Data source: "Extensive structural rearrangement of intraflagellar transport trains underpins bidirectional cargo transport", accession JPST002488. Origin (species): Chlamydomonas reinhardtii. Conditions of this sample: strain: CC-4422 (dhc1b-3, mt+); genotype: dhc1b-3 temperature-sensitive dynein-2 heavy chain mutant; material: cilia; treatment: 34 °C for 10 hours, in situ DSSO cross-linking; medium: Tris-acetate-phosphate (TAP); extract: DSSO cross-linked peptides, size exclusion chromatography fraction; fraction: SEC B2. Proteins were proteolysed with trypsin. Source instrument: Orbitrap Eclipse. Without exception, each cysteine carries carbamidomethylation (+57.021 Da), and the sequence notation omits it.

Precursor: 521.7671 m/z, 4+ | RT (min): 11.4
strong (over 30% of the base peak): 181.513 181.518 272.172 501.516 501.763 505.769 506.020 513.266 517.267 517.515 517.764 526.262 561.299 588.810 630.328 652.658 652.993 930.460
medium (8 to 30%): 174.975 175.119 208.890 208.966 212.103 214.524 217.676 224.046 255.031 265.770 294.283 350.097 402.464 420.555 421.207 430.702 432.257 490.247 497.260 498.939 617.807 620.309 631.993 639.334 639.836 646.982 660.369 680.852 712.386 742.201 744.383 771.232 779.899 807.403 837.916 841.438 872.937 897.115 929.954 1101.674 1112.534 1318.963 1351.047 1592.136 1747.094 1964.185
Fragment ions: 175.12 y1 +R | 432.26 y3 +KE | 561.30 y4 +E | 660.37 y5 +V | 807.40 y6 +M(ox) | 490.25 y8++ +AT | 617.81 y11++ +PGT | 744.38 y13++ +PR | 779.90 y14++ +A | 872.94 y16++ +AD | 929.95 y17++ +N | 620.31 y17+++ | 652.66 y18+++ +P | 526.26 b5 | 588.81 b12++ | 639.33 b13++ +T | 712.39 y13-CH4SO++ | 630.33 b13-H2O++ | 505.77 precursor-CH4SO++++ | 517.27 precursor-H2O++++ | 517.52 precursor-NH3++++ | 506.02 precursor-CH4SO++++ iso1 | 517.76 precursor-NH3++++ iso1 | 639.84 b13++ iso1 | 652.99 y18+++ iso1 | 930.46 y17++ iso1
Peptide candidates:
1) KPNADAPRPGTATM(ox)VEKER - 99%
Mods: oxidation on M14; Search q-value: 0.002; Source protein: Flagellar associated protein (CHLRE_03g171900v5, A0A2K3DX53); Protein positions: 140-158; Measured neutral mass: 2083.039 Da